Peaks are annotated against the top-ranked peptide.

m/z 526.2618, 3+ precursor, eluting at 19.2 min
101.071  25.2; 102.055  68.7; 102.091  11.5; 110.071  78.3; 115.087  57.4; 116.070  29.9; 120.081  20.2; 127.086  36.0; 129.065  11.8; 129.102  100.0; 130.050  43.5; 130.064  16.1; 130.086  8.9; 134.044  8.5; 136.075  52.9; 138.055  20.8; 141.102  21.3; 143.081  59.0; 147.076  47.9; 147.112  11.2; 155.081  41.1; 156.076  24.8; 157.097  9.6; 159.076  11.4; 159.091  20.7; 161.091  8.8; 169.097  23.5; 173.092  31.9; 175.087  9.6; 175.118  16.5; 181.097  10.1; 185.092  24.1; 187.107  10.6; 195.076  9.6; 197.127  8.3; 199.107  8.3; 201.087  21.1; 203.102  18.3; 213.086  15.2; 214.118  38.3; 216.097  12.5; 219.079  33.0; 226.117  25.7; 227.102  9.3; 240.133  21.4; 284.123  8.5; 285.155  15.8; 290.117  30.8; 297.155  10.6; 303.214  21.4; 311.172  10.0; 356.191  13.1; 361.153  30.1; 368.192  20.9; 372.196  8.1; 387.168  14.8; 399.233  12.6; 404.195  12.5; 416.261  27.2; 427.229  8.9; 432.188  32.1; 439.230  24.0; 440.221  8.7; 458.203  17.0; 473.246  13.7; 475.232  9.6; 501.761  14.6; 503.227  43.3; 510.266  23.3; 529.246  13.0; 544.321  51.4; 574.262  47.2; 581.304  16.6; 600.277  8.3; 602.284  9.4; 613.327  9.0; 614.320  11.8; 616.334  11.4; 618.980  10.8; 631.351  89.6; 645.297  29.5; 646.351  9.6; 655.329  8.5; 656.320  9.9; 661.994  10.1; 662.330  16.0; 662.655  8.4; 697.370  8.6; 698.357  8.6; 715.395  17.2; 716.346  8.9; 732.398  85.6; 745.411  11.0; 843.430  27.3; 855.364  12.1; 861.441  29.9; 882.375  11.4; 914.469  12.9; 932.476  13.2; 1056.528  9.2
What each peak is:
- 147.076: y1 +Q
- 416.261: y3 +RI
- 544.321: y4 +Q
- 631.351: y5 +S
- 732.398: y6 +T
- 861.441: y7 +E
- 932.476: y8 +A
- 143.081: b2 +AA
- 214.118: b3 +A
- 361.153: b4 +M(ox)
- 432.188: b5 +A
- 503.227: b6 +A
- 574.262: b7 +A
- 645.297: b8 +A
- 129.065: y1-18
- 130.050: y1-17
- 399.233: y3-17
- 614.320: y5-17
- 843.430: y7-18
- 914.469: y8-18
- 297.155: b4-64
- 368.192: b5-64
- 439.230: b6-64
- 510.266: b7-64
- 581.304: b8-64
- 115.087: a2
- 404.195: a5
- 475.232: a6
- 285.155: int. AAAA
- 290.117: int. AAM(ox)
- 372.196: int. SQR
- 473.246: int. TSQR
- 101.071: imm. Q
- 102.055: imm. E
Best match: AAAM(ox)AAAAAETSQRIQ (confidence 99%)
Monoisotopic mass: 1575.7675 Da
Precursor mass error: -2.5 ppm
Explained intensity: 48%
Cleavages seen: 13 of 15
Protein match: NEDD4 family-interacting protein 2 (NDFIP2, Q9NV92)
Position in protein: 194-209
Neutral mass: 1575.764 Da
Order not fixed by the main ion series: R14-I15

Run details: Organism of origin: Homo sapiens. Sample conditions: strain: EBV-transformed B-lymphoblastoid cell line; material: cells; medium: RPMI with 10% fetal calf serum; extract: HLA-DQ bound peptides, anti-DQ affinity purification and acid elution; method: nano-LC C18, Q Exactive data-dependent acquisition, positive mode. Peptide fragmentation: HCD.